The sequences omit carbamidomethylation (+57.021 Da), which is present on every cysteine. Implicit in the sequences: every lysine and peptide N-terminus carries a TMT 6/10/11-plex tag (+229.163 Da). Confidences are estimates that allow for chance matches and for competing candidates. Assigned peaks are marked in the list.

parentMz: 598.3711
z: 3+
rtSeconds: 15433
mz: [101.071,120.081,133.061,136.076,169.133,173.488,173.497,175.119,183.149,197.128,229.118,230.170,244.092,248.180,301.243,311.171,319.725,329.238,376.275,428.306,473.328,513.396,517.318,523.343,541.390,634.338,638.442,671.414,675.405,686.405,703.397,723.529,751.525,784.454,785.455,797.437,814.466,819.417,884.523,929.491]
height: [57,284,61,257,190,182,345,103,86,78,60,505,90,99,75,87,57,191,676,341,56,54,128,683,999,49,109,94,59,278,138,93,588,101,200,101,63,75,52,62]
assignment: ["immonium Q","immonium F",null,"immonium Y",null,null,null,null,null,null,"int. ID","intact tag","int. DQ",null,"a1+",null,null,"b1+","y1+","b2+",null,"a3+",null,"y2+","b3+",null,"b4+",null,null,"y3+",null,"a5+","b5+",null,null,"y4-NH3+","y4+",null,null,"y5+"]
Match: VVLPLIDQYFK [99%]
Modified residues: only the fixed ones; Formula: C82[13C]8H143N15[15N]2O20; Monoisotopic mass: 1792.0904 Da; Precursor mass error: +0.6 ppm; Bond coverage: 10 of 10; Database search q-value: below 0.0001; Neutral mass: 1792.091 Da

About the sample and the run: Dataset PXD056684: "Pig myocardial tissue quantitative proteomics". Taxon: Sus scrofa domesticus. Conditions of this sample: strain: Large White; material: myocardial tissue. The proteins had been digested by trypsin. Tandem mass spectra were obtained on Orbitrap Fusion by means of HCD fragmentation.